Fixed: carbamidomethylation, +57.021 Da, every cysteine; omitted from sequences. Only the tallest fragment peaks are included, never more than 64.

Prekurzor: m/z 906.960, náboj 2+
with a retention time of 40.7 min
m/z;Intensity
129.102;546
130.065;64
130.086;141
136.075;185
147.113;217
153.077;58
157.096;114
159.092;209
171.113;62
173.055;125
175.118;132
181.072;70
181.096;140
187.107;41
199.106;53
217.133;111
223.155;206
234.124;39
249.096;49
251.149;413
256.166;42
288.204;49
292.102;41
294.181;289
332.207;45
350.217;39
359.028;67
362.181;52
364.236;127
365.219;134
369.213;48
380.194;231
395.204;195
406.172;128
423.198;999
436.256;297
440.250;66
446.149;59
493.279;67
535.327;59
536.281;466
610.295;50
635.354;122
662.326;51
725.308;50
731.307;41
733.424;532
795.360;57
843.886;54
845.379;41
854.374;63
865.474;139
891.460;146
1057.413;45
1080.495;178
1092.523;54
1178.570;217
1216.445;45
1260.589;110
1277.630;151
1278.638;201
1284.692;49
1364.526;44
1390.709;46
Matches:
* (carb)-EIHLVSNEDPTVAAFK - 0.99
Calculated monoisotopic mass: 1811.9054 Da | Bond coverage: 10 of 15
Identified fragments: 147.113 y1; 294.181 y2; 365.219 y3; 436.256 y4; 535.327 y5; 733.424 y7; 1178.570 y11; 1277.630 y12; 1390.709 y13; 173.055 b1; 423.198 b3; 536.281 b4; 635.354 b5; 1080.495 b9; 129.102 y1-H2O; 130.086 y1-NH3; 1260.589 b11-H2O; 395.204 a3; 171.113 internal VA; 181.096 internal PT-H2O; 187.107 internal VS; 199.106 internal PT; 223.155 internal IH-CO; 251.149 internal IH; 350.217 internal HLV; 364.236 internal IHL; 369.213 internal PTVA; 440.250 internal PTVAA; 446.149 internal SNED; 1278.638 y12 isotope

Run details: Sample source (organism): Homo sapiens. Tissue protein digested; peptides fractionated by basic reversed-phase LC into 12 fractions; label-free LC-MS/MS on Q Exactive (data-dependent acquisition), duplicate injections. Experimental condition: material: lung tissue; clinical group: lung squamous cell carcinoma tumor; method: label-free LC-MS/MS, Q Exactive, basic reversed-phase fractionation; fraction: bRPLC fraction 11. Cleavage enzyme: trypsin. Dissociation method: HCD.